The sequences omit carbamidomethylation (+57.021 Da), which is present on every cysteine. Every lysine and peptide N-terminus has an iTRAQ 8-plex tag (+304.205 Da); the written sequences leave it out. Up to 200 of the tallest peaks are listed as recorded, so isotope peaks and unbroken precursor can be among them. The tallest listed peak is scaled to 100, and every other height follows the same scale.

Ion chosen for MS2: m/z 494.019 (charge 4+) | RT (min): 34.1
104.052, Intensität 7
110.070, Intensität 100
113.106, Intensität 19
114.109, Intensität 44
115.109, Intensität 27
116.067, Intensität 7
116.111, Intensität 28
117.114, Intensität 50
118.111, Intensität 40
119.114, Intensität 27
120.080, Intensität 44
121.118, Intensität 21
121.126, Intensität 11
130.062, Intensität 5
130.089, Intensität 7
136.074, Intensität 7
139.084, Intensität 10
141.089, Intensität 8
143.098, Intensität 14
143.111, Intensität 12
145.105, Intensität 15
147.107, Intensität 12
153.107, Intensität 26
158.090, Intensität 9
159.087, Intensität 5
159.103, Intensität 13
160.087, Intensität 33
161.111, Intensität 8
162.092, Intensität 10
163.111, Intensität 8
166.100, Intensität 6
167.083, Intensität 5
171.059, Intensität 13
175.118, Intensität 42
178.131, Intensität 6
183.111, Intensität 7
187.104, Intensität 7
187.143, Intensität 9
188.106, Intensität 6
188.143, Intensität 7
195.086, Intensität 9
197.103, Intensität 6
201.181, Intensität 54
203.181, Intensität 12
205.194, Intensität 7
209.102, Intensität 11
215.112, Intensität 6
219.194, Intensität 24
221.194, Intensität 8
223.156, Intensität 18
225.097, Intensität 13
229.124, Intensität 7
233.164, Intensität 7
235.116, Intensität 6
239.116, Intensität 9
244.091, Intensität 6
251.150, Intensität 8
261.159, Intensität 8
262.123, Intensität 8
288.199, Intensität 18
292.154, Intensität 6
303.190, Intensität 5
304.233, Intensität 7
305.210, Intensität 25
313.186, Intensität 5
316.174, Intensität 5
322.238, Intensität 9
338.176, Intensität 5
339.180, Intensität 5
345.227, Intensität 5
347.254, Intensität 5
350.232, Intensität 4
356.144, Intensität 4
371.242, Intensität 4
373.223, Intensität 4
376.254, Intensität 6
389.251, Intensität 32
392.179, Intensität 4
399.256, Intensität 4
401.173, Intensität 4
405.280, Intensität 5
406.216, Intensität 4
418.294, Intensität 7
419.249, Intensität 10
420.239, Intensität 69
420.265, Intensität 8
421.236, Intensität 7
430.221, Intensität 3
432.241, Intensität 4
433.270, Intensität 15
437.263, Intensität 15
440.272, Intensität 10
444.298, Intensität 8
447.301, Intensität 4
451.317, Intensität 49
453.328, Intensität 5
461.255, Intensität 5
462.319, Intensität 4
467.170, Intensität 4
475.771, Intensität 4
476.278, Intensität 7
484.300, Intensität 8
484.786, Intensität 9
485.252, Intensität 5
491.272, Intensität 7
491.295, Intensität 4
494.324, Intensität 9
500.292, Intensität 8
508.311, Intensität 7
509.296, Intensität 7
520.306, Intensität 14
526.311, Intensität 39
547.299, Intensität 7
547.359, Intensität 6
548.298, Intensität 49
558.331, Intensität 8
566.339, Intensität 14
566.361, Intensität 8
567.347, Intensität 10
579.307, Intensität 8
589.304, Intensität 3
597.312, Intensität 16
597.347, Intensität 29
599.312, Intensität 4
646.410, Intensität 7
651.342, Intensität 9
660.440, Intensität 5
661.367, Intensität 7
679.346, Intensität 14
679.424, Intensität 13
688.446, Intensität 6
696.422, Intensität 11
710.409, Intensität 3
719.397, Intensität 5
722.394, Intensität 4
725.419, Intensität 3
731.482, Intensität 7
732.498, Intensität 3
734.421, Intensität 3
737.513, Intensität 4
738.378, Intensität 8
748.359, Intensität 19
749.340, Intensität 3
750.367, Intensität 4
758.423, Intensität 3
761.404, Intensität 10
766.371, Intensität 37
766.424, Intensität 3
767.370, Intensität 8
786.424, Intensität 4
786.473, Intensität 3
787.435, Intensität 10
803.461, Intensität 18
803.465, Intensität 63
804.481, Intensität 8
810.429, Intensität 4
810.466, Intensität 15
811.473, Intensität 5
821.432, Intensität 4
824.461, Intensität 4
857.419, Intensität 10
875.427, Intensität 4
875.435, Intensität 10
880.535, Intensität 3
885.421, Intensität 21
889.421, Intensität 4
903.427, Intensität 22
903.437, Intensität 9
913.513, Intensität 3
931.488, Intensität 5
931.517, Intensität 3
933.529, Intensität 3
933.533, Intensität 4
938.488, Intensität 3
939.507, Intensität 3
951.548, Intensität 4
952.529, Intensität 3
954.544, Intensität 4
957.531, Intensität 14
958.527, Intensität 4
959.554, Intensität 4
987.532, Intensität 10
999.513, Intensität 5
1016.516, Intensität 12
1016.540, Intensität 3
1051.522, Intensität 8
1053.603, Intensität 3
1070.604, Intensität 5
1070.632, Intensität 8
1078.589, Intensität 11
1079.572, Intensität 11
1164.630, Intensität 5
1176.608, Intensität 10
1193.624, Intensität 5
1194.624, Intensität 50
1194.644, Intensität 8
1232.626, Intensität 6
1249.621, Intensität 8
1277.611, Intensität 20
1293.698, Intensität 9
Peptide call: DQMSHLFNVAHTLR
How sure: very likely
Elemental formula: C79[13C]7H137N26[15N]O24S
Explained intensity: 39%
Backbone bonds with an ion: 13 of 13
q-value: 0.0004
Organism: Mus musculus
Annotated peaks: 110.070 is imm(H); 420.239 is b1; 117.114 is tag reporter; 548.298 is b2; 114.109 is tag reporter; 175.118 is y1; 118.111 is tag reporter; 526.311 is y4; 766.371 is b4; 389.251 is y3; 597.347 is y5; 116.111 is tag reporter; 119.114 is tag reporter; 115.109 is tag reporter; 903.427 is b5; 885.421 is b5-H2O; 121.118 is tag reporter; 1277.611 is b8; 113.106 is tag reporter; 748.359 is b4-H2O; 288.199 is y2; 810.466 is y7; 957.531 is y8; 679.346 is b3; 520.306 is a2; 1016.516 is b6; 696.422 is y6; 875.435 is a5; 651.342 is a3; 158.090 is y1-NH3; 767.370 is b4 M+1; 738.378 is a4; 104.052 is imm(M); 811.473 is y7 M+1; 485.252 is int SHLF; 1070.604 is y9; 371.242 is y3-H2O; 432.241 is y11(3+); 958.527 is y8 M+1; 749.340 is b4-NH3; 939.507 is y8-H2O; 1053.603 is y9-NH3

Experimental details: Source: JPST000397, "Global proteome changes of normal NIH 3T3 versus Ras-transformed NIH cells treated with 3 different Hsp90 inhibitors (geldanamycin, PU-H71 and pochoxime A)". The sample was prepared from Mus musculus. The sample: material: cultured fibroblast cells; time: 24 h treatment; medium: DMEM with 10% fetal bovine serum; mixed in run: normal NIH-3T3 and Ras-transformed NIH-3T3 cells treated with vehicle (DMSO), geldanamycin, PU-H71 or pochoxime A. Digested with trypsin. Run on TripleTOF 5600.